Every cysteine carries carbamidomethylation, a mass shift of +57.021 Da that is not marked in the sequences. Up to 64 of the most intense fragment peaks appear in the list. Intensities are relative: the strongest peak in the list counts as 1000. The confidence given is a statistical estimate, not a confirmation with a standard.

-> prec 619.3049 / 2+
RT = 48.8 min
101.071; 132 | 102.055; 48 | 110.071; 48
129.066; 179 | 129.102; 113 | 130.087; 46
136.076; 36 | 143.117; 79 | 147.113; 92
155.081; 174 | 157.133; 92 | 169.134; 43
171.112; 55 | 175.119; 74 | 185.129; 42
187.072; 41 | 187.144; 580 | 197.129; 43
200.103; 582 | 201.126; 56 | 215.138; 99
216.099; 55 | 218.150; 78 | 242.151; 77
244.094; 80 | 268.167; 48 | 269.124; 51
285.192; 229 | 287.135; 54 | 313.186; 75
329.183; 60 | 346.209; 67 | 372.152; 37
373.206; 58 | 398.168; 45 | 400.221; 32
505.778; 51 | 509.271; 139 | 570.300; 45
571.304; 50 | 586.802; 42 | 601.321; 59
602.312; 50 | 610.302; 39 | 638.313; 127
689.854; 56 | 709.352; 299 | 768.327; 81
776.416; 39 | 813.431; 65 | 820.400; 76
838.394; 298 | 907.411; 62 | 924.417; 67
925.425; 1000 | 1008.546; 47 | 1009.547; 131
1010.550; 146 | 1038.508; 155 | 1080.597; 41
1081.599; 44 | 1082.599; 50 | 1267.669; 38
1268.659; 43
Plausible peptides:
* AGALSEAEYQAK (50%)
* AGAISEAEYQAK (50%)
Leucine and isoleucine cannot be told apart here.
Precursor neutral mass: 1236.595 Da
Ion assignments for the leading candidate:
- y8, 925.425
- b3, 200.103
- y6, 709.352
- y7, 838.394
- a4, 285.192
- b2, 129.066
- y9, 1038.508
- y4, 509.271
- a2, 101.071
- y5, 638.313
- y1-H2O, 129.102
- y1, 147.113
- internal AL-CO, 157.133
- y2, 218.150
- internal GAL, 242.151
- b4, 313.186
- y3, 346.209
- y8-H2O, 907.411
- y3-NH3, 329.183
- y2-NH3, 201.126
- imm E, 102.055
- y1-NH3, 130.087
- internal AL, 185.129
- parent-H2O^2+, 610.302
- imm Y, 136.076
- b5, 400.221

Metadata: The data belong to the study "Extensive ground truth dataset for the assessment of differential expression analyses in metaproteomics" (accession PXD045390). Proteolysis: trypsin. Fragment spectra were generated by HCD and measured on Orbitrap Exploris 480.